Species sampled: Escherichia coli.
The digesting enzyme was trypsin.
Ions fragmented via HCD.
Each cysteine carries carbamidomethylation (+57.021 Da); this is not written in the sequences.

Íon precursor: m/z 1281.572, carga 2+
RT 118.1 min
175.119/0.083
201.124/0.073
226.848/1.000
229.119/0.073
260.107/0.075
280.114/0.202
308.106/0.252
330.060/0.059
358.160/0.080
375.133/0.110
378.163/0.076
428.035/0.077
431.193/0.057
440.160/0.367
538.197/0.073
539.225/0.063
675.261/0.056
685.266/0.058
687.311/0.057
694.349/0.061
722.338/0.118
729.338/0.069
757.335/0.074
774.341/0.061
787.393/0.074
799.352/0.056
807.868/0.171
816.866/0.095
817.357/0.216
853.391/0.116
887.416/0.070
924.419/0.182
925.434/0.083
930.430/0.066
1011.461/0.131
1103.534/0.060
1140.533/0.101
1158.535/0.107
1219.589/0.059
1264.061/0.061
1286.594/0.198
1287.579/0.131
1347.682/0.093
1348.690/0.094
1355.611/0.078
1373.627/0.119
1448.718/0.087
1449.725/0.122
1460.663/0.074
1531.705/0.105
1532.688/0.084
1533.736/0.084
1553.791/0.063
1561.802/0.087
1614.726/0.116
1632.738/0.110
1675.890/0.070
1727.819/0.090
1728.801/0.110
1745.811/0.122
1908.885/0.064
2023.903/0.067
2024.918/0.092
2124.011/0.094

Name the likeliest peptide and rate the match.
DLELGGHMASFQSSATIYDVCFN
Conf.: confident, 99%

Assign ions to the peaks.
201.124: a2; 229.119: b2; 260.107: int VC; 280.114: int CF-CO; 308.106: int CF; 358.160: b3; 375.133: int DVC; 440.160: y3; 538.197: int YDVC; 539.225: y4; 687.311: b13++; 694.349: a7; 722.338: b7; 757.335: b15-H2O++; 807.868: b16-H2O++; 816.866: b16++; 853.391: b8; 924.419: b9; 1011.461: b10; 1140.533: b11-H2O; 1158.535: b11; 1286.594: b12; 1355.611: b13-H2O; 1373.627: b13; 1460.663: b14; 1531.705: b15; 1614.726: b16-H2O; 1632.738: b16; 1727.819: b17-H2O; 1728.801: b17-NH3; 1745.811: b17; 1908.885: b18; 2023.903: b19; 2024.918: b19 isotope

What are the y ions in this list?
y3 and y4.

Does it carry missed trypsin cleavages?
No.

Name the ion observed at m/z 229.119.
The peak at m/z 229.119 is the ion b2, which here means the first 2 residues (DL), charge 1+.